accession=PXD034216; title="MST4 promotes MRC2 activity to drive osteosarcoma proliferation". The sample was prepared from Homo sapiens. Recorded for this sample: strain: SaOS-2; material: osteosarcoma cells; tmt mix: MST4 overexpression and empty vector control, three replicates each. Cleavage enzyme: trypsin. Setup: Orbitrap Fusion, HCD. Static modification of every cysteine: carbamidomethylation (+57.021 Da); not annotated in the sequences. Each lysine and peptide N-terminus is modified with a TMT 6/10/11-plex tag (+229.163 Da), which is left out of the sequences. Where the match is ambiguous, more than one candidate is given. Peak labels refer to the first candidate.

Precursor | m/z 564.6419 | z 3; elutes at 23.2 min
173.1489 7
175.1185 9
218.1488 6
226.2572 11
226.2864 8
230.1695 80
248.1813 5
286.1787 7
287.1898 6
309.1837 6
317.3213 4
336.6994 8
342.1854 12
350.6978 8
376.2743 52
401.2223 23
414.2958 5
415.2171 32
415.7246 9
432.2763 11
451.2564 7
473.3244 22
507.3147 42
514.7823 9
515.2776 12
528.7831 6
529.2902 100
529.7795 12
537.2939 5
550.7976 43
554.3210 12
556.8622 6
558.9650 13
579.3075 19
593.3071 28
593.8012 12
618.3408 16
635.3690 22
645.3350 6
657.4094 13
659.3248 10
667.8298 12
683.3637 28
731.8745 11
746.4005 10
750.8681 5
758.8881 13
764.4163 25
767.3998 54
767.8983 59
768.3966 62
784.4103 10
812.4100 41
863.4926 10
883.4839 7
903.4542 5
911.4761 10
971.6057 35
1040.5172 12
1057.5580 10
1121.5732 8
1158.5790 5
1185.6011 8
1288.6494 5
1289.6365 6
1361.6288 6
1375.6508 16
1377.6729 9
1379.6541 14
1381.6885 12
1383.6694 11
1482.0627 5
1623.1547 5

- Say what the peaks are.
  230.1695 [intact tag] | 286.1787 [b3++] | 287.1898 [b1] | 342.1854 [b4-NH3++] | 350.6978 [b4++] | 376.2743 [y1] | 415.2171 [b5++] | 507.3147 [y2] | 554.3210 [b3-NH3] | 558.9650 [precursor-NH3+++] | 593.3071 [b8++] | 618.3408 [y3-NH3] | 635.3690 [y3] | 683.3637 [b4-NH3] | 746.4005 [y4-H2O] | 764.4163 [y4] | 812.4100 [b5-NH3] | 863.4926 [y5] | 911.4761 [b6-NH3] | 1040.5172 [b7-NH3] | 1057.5580 [b7] | 1121.5732 [y7] | 1185.6011 [b8]

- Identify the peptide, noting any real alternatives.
    GQREEVEQMK (firm, 99%)

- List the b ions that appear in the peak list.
  b1, b3, b4, b5, b7 and b8.

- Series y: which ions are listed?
  y1, y2, y3, y4, y5 and y7.

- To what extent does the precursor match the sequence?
  Calc. m/z 564.6432, error -2.3 ppm.